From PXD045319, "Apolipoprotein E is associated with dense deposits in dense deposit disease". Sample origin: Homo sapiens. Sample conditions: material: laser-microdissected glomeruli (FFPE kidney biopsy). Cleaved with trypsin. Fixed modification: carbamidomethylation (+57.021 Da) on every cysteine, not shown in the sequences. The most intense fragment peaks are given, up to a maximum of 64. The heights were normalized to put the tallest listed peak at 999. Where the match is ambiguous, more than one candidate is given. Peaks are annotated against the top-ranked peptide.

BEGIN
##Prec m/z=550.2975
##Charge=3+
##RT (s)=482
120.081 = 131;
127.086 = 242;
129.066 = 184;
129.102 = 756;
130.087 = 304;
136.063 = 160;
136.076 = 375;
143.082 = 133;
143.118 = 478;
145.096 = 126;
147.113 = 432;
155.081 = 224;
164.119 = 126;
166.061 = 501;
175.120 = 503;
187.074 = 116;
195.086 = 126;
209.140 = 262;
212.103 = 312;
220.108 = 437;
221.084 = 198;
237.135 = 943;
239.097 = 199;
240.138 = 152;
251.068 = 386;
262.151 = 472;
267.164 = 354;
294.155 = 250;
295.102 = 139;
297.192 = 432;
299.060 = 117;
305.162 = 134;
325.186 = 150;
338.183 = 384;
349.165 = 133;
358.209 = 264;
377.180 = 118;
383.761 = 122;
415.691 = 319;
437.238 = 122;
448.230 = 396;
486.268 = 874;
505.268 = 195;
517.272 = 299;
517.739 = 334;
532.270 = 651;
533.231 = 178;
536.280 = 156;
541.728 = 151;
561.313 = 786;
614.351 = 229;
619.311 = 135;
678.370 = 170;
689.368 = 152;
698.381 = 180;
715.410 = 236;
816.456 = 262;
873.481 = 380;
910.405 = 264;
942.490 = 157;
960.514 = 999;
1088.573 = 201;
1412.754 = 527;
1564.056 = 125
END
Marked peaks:
  147.113 y1 +K
  358.209 y3 +PN
  715.410 y6 +TNK(+14.02)
  816.456 y7 +T
  873.481 y8 +G
  437.238 y8++
  960.514 y9 +S
  1088.573 y10 +Q
  678.370 y13++ +PGI
  1412.754 y14 +G
  517.272 y15+++ +H
  237.135 b2 +VH
  294.155 b3 +G
  448.230 b5 +PG
  561.313 b6 +I
  689.368 b7 +Q
  129.102 y1-H2O
  130.087 y1-NH3
  698.381 y6-NH3
  942.490 y9-H2O
  536.280 y10-NH3++
  209.140 a2
  212.103 internal-GPG
  325.186 internal-GPGI
Matches:
1. VHGPGIQSGTTNK(+14.02)PNK (highly likely)
Mods: methylation on K13 | Precursor error: +0.9 ppm | Share of listed intensity explained: 45% | Cleavages seen: 11 of 15 | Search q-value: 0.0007 | Precursor neutral mass: 1647.871 Da | Order not fixed by the main ion series: P4-G5, T11-K13, P14-N15